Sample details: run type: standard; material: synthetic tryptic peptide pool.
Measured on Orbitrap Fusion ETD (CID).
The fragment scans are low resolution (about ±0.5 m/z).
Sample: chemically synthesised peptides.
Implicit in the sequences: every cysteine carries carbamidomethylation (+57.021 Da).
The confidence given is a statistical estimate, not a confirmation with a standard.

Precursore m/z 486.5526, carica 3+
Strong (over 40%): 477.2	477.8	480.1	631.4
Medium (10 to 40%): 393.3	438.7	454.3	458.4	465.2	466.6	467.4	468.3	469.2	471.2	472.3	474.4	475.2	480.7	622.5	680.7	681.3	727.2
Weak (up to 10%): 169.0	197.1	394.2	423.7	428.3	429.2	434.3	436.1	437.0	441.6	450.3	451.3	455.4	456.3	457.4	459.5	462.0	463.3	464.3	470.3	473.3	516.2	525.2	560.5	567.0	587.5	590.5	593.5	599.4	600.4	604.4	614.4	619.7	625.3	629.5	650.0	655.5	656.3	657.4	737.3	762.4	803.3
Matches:
1) PVSTSMKDSSCMK (prob. 99%)
Elemental formula: C57H100N16O22S3
Theoretical neutral mass: 1456.6360 Da
Matched intensity: 35%
Cleavages seen: 8 of 12
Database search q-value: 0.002
Cleavage: one end was not made by the enzyme
Identified fragments: 197.1 -> b2, 423.7 -> b8²⁺, 428.3 -> y7²⁺, 454.3 -> b5-H2O or y12³⁺, 458.4 -> b9-H2O²⁺, 467.4 -> b9²⁺, 472.3 -> b5, 473.3 -> b5+i, 480.7 -> p-H2O³⁺, 525.2 -> y4, 622.5 -> y11-H2O²⁺, 631.4 -> y11²⁺, 656.3 -> b12²⁺, 680.7 -> y12²⁺, 727.2 -> y6